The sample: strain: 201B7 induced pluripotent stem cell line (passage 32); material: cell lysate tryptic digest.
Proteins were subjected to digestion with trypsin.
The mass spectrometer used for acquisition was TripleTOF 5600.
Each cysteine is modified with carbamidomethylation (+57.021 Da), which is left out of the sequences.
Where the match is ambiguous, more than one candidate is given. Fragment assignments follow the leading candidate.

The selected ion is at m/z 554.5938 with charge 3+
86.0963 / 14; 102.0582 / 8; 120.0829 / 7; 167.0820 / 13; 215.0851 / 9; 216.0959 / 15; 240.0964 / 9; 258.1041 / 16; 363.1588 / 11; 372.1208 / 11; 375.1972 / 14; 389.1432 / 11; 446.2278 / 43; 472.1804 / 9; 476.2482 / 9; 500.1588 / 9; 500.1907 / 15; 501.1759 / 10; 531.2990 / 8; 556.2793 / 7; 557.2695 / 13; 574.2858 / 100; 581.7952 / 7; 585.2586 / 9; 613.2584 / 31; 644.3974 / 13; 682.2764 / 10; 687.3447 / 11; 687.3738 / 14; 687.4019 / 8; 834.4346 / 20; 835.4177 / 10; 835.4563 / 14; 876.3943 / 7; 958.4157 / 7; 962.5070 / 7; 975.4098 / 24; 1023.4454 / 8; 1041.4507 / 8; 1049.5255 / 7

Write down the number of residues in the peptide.
Its length is 14 residues.

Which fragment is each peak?
y5 (574.2858); y4 (446.2278); b5 (613.2584); b8 (975.4098); y7 (834.4346); internal EQ (258.1041); internal SQ (216.0959); L/I immonium (86.0963); y3 (375.1972); y6 (687.3738); y5-NH3 (557.2695); b3 (372.1208); internal MEQ (389.1432); b6-H2O (682.2764); internal ISQF (476.2482); internal EQ-H2O (240.0964); a2 (215.0851); y5-H2O (556.2793); y8 (962.5070); F immonium (120.0829); y9 (1049.5255)

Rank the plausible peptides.
(-17.03)-QMEQISQFLQAAER
Posterior probability: 99%

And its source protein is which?
Transgelin-2 (TAGLN2, P37802), residues 89 to 102.

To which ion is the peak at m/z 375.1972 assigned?
m/z 375.1972 corresponds to y3, i.e. the last 3 residues (AER), charge 1+.

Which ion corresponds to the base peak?
Assignment for m/z 574.2858: y5, i.e. the last 5 residues (QAAER), charge 1+.